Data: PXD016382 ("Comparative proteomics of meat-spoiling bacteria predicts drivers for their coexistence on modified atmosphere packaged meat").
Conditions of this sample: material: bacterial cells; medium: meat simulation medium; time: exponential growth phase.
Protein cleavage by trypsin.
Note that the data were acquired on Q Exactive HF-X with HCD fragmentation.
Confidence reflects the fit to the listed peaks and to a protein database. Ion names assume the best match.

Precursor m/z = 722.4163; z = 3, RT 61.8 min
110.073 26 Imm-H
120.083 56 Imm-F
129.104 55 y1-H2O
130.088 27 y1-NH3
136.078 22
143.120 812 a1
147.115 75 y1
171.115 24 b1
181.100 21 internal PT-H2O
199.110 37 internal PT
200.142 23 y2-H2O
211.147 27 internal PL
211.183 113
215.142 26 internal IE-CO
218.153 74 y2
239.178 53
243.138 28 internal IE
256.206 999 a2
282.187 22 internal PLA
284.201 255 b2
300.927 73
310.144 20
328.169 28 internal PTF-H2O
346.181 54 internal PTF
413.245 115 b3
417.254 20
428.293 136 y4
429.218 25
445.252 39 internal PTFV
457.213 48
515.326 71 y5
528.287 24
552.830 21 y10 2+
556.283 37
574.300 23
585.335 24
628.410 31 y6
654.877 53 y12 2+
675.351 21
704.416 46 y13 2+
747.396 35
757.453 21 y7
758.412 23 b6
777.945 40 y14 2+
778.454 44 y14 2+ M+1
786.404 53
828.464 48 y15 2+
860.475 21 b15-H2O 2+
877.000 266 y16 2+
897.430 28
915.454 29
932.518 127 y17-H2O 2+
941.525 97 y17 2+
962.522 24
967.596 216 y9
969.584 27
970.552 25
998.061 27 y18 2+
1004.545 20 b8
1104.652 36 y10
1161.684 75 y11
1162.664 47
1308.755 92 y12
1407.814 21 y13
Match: (cam)-LIEPTFVFGHPLEISPLAK (prob. 0.85)
Calculated monoisotopic mass: 2164.1932 Da
Mass error: +15.6 ppm
Bonds covered: 16 of 18
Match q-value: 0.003
Protein match: Lysine--tRNA ligase (lysS, A0A291BXU3)
Protein's organism: Brochothrix thermosphacta
Observed mass: 2164.227 Da
Residues the ladder does not order: P11-L12, P16-L17